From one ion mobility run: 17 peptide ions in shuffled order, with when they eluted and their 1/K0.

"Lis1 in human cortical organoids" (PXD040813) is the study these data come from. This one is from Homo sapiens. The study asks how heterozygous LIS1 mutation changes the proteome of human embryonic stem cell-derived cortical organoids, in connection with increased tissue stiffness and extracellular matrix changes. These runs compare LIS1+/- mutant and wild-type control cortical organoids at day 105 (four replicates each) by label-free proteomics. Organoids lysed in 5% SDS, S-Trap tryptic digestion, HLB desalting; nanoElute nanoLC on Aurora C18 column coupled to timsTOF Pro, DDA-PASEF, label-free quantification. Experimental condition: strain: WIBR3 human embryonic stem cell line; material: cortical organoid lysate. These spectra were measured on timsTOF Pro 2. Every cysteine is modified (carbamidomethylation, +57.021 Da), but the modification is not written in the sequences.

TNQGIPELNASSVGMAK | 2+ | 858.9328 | 48.3 min | 1.062
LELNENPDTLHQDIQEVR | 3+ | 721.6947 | 49.1 min | 0.893
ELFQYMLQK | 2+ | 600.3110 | 56.0 min | 0.890
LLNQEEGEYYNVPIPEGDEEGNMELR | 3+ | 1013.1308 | 65.1 min | 1.006
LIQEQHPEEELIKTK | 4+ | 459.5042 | 29.2 min | 0.766
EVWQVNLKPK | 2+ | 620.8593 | 36.5 min | 0.930
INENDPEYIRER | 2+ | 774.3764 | 20.4 min | 1.001
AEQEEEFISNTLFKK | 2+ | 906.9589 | 53.1 min | 1.110
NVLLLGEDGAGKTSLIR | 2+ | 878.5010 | 53.3 min | 1.115
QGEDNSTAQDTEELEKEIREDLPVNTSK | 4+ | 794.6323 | 60.8 min | 0.954
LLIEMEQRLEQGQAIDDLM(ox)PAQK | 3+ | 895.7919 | 64.8 min | 1.061
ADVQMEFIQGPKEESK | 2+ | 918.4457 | 39.7 min | 1.076
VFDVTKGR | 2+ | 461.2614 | 13.1 min | 0.790
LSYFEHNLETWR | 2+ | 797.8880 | 51.0 min | 1.012
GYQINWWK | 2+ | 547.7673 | 53.3 min | 0.838
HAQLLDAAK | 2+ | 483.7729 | 11.9 min | 0.807
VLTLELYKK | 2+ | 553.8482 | 37.8 min | 0.890